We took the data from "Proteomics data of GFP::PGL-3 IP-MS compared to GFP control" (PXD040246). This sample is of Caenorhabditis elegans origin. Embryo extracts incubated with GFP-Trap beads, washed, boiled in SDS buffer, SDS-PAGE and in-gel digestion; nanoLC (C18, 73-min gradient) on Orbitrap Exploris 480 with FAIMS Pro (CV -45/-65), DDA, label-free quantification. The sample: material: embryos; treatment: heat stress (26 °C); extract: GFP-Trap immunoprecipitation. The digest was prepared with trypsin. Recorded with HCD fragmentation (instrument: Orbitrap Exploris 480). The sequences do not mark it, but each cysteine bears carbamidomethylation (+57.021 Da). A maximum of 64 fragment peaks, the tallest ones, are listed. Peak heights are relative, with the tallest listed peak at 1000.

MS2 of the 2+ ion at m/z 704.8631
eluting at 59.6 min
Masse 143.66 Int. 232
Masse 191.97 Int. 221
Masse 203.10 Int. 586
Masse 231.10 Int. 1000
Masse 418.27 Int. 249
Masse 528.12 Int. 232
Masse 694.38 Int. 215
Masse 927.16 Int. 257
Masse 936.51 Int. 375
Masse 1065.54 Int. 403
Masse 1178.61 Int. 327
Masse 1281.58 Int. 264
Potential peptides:
#1 TEIEELFEGLTK (very likely, 90%)
PTMs: none | Calculated monoisotopic mass: 1407.7133 Da | Error: -1.2 ppm | Bond coverage: 5 of 11 | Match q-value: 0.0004 | Source protein: Ubiquitin carboxyl-terminal hydrolase usp-48 (usp-48, G5ECC7) | Species: Caenorhabditis elegans | Measured neutral mass: 1407.712 Da | Stretches of unproven order: T1-E2, E5-L6, F7-E8, G9-K12
Identified fragments:
Masse 143.66 Int. 232 <?>
Masse 191.97 Int. 221 <?>
Masse 203.10 Int. 586 <a2>
Masse 231.10 Int. 1000 <b2>
Masse 418.27 Int. 249 <y4>
Masse 528.12 Int. 232 <?>
Masse 694.38 Int. 215 <y6>
Masse 927.16 Int. 257 <?>
Masse 936.51 Int. 375 <y8>
Masse 1065.54 Int. 403 <y9>
Masse 1178.61 Int. 327 <y10>
Masse 1281.58 Int. 264 <?>